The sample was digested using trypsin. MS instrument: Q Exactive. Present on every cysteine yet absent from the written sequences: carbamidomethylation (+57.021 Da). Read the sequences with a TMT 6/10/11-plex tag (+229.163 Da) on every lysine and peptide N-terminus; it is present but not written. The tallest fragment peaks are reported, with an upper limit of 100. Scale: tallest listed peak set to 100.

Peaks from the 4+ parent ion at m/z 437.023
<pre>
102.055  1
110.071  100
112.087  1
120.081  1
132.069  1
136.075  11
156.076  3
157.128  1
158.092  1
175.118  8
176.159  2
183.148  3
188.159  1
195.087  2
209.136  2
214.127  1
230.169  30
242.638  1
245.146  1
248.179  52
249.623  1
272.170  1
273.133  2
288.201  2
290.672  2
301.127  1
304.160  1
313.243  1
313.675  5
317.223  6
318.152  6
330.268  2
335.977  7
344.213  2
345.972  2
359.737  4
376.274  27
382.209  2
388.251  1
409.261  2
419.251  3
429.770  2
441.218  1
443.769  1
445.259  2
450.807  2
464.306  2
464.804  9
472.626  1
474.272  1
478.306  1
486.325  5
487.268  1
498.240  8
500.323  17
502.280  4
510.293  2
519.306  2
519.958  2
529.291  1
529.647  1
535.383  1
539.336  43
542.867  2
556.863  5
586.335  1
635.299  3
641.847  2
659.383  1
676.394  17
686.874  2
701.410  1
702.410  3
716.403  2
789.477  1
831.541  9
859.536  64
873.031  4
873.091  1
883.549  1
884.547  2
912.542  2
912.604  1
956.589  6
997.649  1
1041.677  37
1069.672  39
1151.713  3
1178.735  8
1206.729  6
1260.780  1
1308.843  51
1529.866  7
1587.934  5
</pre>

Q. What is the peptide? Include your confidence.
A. NTGKPLHYK
Estimated confidence: 99%

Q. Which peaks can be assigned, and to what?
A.
110.07 → immonium H
136.08 → immonium Y
230.17 → cleaved tag
273.13 → internal HY-CO
301.13 → internal HY
344.21 → b1
376.27 → y1
443.77 → y5^2
445.26 → b2
502.28 → b3
539.34 → y2
676.39 → y3
789.48 → y4
831.54 → a4
859.54 → b4
873.03 → precursor^2
956.59 → b5
1041.68 → a6
1069.67 → b6
1178.74 → a7
1206.73 → b7

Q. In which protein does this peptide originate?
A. Peptidyl-prolyl cis-trans isomerase (NEMVEDRAFT_v1g197333, A7RHU5), residues 56 to 64.

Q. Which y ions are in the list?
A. y1, y2, y3, y4 and y5.